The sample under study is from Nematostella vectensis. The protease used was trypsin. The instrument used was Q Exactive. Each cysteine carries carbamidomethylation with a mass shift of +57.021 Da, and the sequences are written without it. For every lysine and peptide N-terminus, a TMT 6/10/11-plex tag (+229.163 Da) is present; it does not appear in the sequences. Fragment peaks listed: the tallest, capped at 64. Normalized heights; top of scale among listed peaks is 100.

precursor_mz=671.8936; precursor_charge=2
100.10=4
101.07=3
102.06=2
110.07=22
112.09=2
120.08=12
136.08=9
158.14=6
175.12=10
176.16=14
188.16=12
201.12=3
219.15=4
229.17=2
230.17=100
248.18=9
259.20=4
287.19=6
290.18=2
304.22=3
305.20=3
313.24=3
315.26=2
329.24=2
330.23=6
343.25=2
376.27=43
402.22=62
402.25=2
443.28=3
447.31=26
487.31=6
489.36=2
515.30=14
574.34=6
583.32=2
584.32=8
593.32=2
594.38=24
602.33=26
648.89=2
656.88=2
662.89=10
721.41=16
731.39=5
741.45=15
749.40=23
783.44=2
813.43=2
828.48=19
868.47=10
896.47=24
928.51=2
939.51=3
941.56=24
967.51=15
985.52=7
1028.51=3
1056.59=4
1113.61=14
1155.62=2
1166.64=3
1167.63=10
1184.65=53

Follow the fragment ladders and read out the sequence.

Precursor (2+) at m/z 671.8936: neutral mass 1341.773 Da.

y series | from C-terminus | start H2O + H+ (19.018):
y1 376.27: +357.25 = K(+229.16)
y2 447.31: +71.04 = A
y3 594.38: +147.07 = F
y4 741.45: +147.07 = F
y5 828.48: +87.03 = S
y6 941.56: +113.08 = L/I
y7 1056.59: +115.03 = D
Interval from the last y ion to the full peptide (MH+): 286.19 = G with the terminal +229.16

b ions read from the N-terminal end; the starting point is a proton (1.007):
b1 287.19: +286.18 = G with the terminal +229.16
b2 402.22: +115.03 = D
b3 515.30: +113.08 = L/I
b4 602.33: +87.03 = S
b5 749.40: +147.07 = F
b6 896.47: +147.07 = F
b7 967.51: +71.04 = A
Whole peptide (MH+, less water) minus the last b ion: 357.26 = K(+229.16)

The peptide comes out as GDLSFFAK, calculated mass 1341.770 Da. Note that the steps do not separate L from I.

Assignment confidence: high, 99%
Assignments: 120.08 is imm(F) | 201.12 is internal LS | 230.17 is intact tag | 259.20 is a1 | 287.19 is b1 | 376.27 is y1 | 402.22 is b2 | 447.31 is y2 | 487.31 is a3 | 515.30 is b3 | 574.34 is a4 | 584.32 is b4-18 | 594.38 is y3 | 602.33 is b4 | 662.89 is p-18(2+) | 721.41 is a5 | 731.39 is b5-18 | 741.45 is y4 | 749.40 is b5 | 828.48 is y5 | 868.47 is a6 | 896.47 is b6 | 939.51 is a7 | 941.56 is y6 | 967.51 is b7 | 1056.59 is y7